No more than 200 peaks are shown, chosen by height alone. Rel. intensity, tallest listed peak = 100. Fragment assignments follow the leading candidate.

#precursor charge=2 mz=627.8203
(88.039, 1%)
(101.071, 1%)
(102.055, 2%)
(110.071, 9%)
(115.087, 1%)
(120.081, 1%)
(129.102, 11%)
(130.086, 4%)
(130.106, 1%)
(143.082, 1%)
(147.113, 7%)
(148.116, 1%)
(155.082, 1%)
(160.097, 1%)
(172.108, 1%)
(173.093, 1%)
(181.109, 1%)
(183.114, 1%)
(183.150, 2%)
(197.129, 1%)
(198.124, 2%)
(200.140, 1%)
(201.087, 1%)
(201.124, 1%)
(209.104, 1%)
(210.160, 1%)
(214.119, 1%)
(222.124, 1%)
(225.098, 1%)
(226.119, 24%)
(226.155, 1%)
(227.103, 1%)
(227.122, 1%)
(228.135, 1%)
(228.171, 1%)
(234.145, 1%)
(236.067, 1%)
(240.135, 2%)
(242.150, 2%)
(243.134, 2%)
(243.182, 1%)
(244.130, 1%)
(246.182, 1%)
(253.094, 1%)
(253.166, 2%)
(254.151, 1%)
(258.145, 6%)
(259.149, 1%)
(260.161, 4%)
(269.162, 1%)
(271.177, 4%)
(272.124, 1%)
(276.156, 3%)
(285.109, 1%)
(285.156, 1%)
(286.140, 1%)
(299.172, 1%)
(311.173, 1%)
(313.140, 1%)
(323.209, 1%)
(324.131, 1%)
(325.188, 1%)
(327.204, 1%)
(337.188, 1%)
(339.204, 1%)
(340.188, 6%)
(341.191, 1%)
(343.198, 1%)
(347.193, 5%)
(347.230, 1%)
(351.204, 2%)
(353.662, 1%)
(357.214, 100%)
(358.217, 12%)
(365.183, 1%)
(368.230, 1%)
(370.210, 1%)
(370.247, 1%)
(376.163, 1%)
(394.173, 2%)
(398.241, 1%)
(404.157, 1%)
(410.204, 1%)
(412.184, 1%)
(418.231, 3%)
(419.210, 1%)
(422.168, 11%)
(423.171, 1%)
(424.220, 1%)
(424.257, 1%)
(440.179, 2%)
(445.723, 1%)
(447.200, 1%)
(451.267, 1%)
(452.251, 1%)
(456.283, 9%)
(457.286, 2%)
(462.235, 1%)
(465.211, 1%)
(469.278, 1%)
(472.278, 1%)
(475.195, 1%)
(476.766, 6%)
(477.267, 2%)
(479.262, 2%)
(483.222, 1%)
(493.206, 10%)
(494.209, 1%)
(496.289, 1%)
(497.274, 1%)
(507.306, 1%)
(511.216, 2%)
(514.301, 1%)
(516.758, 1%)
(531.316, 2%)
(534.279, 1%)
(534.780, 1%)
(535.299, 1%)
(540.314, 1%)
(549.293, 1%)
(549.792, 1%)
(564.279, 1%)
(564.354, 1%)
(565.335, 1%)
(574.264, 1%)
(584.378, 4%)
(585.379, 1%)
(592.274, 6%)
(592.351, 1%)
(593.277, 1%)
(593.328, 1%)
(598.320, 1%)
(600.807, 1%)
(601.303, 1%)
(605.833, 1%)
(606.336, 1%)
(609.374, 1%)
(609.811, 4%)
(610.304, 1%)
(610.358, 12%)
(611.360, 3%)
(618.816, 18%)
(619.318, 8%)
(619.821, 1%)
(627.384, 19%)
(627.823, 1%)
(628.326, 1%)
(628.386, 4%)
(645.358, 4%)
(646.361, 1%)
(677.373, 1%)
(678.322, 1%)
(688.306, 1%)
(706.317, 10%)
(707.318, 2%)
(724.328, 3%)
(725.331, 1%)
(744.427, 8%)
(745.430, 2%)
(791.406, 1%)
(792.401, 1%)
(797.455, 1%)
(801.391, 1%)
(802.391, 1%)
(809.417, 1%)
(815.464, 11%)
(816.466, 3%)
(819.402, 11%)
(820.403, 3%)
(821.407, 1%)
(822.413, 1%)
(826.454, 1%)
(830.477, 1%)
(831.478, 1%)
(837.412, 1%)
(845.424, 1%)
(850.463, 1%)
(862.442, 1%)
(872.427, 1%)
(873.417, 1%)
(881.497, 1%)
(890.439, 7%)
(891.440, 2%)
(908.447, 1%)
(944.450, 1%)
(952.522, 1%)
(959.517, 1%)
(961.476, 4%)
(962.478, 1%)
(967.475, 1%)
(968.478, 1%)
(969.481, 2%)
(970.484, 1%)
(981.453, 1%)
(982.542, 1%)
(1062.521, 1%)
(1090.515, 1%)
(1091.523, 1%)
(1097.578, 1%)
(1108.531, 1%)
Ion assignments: 147.113 -> y1 +K | 244.130 -> b2 +KN(deam) | 357.214 -> b3 +L | 724.328 -> b6 +HDN(deam) | 837.412 -> b7 +L | 419.210 -> b7^2+ | 1108.531 -> b9 +RD | 129.102 -> y1-H2O | 130.086 -> y1-NH3 | 514.301 -> y4-NH3 | 226.119 -> b2-H2O | 227.103 -> b2-NH3 | 339.204 -> b3-H2O | 340.188 -> b3-NH3 | 592.274 -> b5-NH3 | 706.317 -> b6-H2O | 353.662 -> b6-H2O^2+ | 819.402 -> b7-H2O | 410.204 -> b7-H2O^2+ | 809.417 -> a7 | 618.816 -> p-H2O^2+ | 627.823 -> p^2+ | 225.098 -> internal-HD-CO | 253.094 -> internal-HD | 88.039 -> immonium D | 110.071 -> immonium H | 130.106 -> y1-H2O M+1 | 148.116 -> y1 M+1 | 227.122 -> b2-H2O M+1 | 341.191 -> b3-NH3 M+1 | 358.217 -> b3 M+1 | 593.277 -> b5-NH3 M+1 | 619.318 -> p-H2O^2+ M+1 | 619.821 -> p-H2O^2+ M+2 | 628.326 -> p^2+ M+1 | 707.318 -> b6-H2O M+1 | 725.331 -> b6 M+1 | 820.403 -> b7-H2O M+1 | 821.407 -> b7-H2O M+2
First choice: KN(deam)LHDN(deam)LRDK (85%)
Modifications: deamidation on N2 and deamidation on N6 | Chemical formula: C52H87N17O19 | Theoretical neutral mass: 1253.6364 Da | Precursor mass error: -8.3 ppm | Share of listed intensity explained: 49% | Precursor neutral mass: 1253.626 Da

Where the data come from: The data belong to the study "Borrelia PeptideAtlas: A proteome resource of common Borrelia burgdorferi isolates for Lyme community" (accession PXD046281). Sample: Borreliella burgdorferi. The sample: run type: fraction series; strain: B31-5A4; extract: total proteome, high pH reversed-phase fractionation; fraction: fraction 11.